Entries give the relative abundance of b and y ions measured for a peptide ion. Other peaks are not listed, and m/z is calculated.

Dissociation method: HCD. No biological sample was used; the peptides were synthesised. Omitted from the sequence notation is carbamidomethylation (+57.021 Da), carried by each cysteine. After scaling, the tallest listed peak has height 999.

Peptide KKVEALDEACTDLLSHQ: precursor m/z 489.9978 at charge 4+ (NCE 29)
129.102 / 132 b2++
147.076 / 224 y1+
242.629 / 86 y4++
257.197 / 26 b2+
284.135 / 351 y2+
299.171 / 98 y5++
305.171 / 10 b8+++
328.850 / 23 b9+++
335.218 / 17 b6++
356.266 / 34 b3+
371.167 / 864 y3+
392.732 / 176 b7++
407.209 / 19 y7++
457.253 / 419 b8++
484.251 / 999 y4+
487.224 / 39 y8++
492.772 / 463 b9++
556.345 / 84 b5+
572.787 / 213 b10++
597.336 / 518 y5+
623.311 / 73 b11++
669.429 / 86 b6+
680.824 / 793 b12++
712.362 / 301 y6+
737.366 / 114 b13++
784.456 / 88 b7+
813.410 / 293 y7+
913.499 / 82 b8+
984.536 / 90 b9+

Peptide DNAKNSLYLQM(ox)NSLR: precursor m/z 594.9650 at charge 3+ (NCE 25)
175.119 / 123 y1+
230.077 / 94 b2+
288.203 / 70 y2+
301.114 / 40 b3+
315.646 / 27 b6++
318.660 / 45 y5++
372.188 / 88 b7++
375.235 / 121 y3+
382.690 / 181 y6++
429.209 / 21 b4+
439.232 / 281 y7++
453.719 / 149 b8++
489.278 / 367 y4+
510.261 / 86 b9++
520.763 / 120 y8++
543.252 / 38 b5+
574.291 / 58 b10++
577.305 / 15 y9++
630.284 / 261 b6+
636.313 / 752 y5+
647.808 / 36 b11++
741.890 / 22 y12++
743.368 / 688 b7+
748.346 / 76 b13++
764.372 / 999 y6+
777.409 / 62 y13++
877.456 / 422 y7+
906.432 / 683 b8+
1019.516 / 105 b9+
1040.519 / 186 y8+
1147.574 / 26 b10+

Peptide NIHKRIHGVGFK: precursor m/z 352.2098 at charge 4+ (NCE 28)
147.113 / 666 y1+
294.181 / 100 y2+
319.523 / 61 b8+++
347.882 / 99 y9+++
351.203 / 650 y3+
393.568 / 999 y10+++
431.263 / 235 y11+++
450.270 / 149 b7++
450.271 / 149 y4+
478.780 / 536 b8++
507.293 / 197 y5+
521.319 / 409 y9++
556.825 / 149 b10++
589.849 / 131 y10++

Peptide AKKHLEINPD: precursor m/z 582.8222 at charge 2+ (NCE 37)
134.045 / 19 y1+
200.139 / 39 b2+
231.098 / 999 y2+
328.234 / 25 b3+
345.140 / 35 y3+
354.214 / 24 b6++
410.756 / 36 b7++
465.293 / 23 b4+
467.777 / 40 b8++
516.303 / 15 b9++
578.377 / 65 b5+
707.420 / 79 b6+
820.504 / 79 b7+
934.547 / 168 b8+

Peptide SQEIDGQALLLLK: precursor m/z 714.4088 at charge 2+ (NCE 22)
147.113 / 295 y1+
216.098 / 904 b2+
260.197 / 226 y2+
345.140 / 954 b3+
373.281 / 172 y3+
458.225 / 235 b4+
486.365 / 283 y4+
855.566 / 426 y8+
970.593 / 999 y9+
1083.677 / 675 y10+
1212.720 / 945 y11+

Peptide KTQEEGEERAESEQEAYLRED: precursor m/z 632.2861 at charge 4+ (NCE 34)
134.045 / 84 y1+
230.150 / 54 b2+
348.172 / 73 y5++
358.208 / 20 b3+
383.690 / 19 y6++
419.188 / 250 y3+
487.251 / 50 b4+
532.273 / 641 y4+
544.254 / 67 b9++
579.773 / 33 b10++
616.294 / 50 b5+
644.294 / 310 b11++
673.315 / 37 b6+
687.810 / 332 b12++
695.336 / 999 y5+
752.332 / 820 b13++
766.373 / 689 y6+
798.367 / 20 b20+++
798.368 / 20 y13++
802.358 / 104 b7+
816.361 / 398 b14++
880.882 / 297 b15++
895.416 / 227 y7+
916.401 / 69 b16++

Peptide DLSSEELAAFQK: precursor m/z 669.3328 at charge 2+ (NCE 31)
147.113 / 132 y1+
229.118 / 909 b2+
275.171 / 226 y2+
316.150 / 214 b3+
403.182 / 18 b4+
422.240 / 508 y3+
493.277 / 591 y4+
564.314 / 675 y5+
661.268 / 61 b6+
677.398 / 471 y6+
774.352 / 25 b7+
806.441 / 509 y7+
845.389 / 29 b8+
916.426 / 12 b9+
935.483 / 399 y8+
1022.515 / 588 y9+
1109.547 / 999 y10+

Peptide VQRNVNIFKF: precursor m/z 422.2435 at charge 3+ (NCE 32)
166.086 / 999 y1+
228.134 / 160 b2+
249.643 / 82 b4++
294.181 / 565 y2+
384.226 / 117 y6++
384.235 / 117 b3+
412.741 / 34 b7++
441.248 / 203 y7++
441.250 / 203 y3+
498.278 / 634 b4+
519.298 / 47 y8++
554.334 / 86 y4+
583.327 / 110 y9++
597.347 / 256 b5+
668.377 / 86 y5+
711.390 / 318 b6+
824.474 / 36 b7+
971.542 / 49 b8+

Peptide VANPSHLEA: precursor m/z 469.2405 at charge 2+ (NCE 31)
171.113 / 822 b2+
219.098 / 16 y2+
285.156 / 184 b3+
327.166 / 200 y6++
332.182 / 28 y3+
384.188 / 52 y7++
469.241 / 380 y4+
556.273 / 152 y5+
606.299 / 29 b6+
653.325 / 999 y6+
719.383 / 19 b7+
767.368 / 468 y7+
838.405 / 352 y8+
848.426 / 19 b8+